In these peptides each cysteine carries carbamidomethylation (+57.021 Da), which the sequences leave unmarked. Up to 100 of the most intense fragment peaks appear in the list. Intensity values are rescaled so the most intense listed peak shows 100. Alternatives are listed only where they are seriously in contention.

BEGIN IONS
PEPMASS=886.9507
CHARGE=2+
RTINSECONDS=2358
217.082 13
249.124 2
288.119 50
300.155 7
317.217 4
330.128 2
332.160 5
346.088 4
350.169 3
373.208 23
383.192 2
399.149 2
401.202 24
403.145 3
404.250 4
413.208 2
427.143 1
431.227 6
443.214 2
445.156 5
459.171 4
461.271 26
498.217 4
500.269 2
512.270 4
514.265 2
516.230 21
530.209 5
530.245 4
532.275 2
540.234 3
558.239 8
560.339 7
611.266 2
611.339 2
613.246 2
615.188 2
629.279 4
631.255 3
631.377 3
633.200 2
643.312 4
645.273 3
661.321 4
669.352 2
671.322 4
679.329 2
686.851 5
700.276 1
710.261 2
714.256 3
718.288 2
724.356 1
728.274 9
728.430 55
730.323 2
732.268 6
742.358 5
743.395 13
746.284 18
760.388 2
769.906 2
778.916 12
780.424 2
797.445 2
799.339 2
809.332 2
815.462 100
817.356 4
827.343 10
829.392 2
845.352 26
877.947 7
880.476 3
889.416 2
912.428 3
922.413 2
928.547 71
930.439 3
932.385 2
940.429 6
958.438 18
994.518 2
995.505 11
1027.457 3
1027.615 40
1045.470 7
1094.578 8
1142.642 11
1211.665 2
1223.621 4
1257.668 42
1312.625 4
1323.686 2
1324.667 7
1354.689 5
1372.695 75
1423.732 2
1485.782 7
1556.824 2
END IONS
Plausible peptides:
1. SEAIDNDVISPAVGSGIK via the M+1 peak: high, 90%
Modified residues: none
Intensity explained: 55%
Cleavages seen: 14 of 17
Stretches of unproven order: S1-E2, G16-K18
Peak identities:
y9	815.462
y10	928.547
y8	728.430
b3	288.119
y11	1027.615
y5	461.271
b4	401.202
a4	373.208
b5	516.230
b2	217.082
y12	1142.642
b8-NH3	827.343
b7-NH3	728.274
y6	560.339
internal-AID	300.155
precursor-NH3 2+	877.947
b9-NH3	940.429
y14-NH3	1354.689
y4	404.250
b5-H2O	498.217
y3	317.217
b10-NH3	1027.457
y7	631.377
b6-NH3	613.246
b4-H2O	383.192
y9-H2O	797.445
y16-NH3 2+	769.906

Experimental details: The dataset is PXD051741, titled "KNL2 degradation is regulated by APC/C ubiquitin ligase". The sample was prepared from Arabidopsis thaliana. The sample: extract: IgG bead affinity purification, in-gel tryptic digest. Proteolytic enzyme: trypsin. Acquisition instrument: maXis.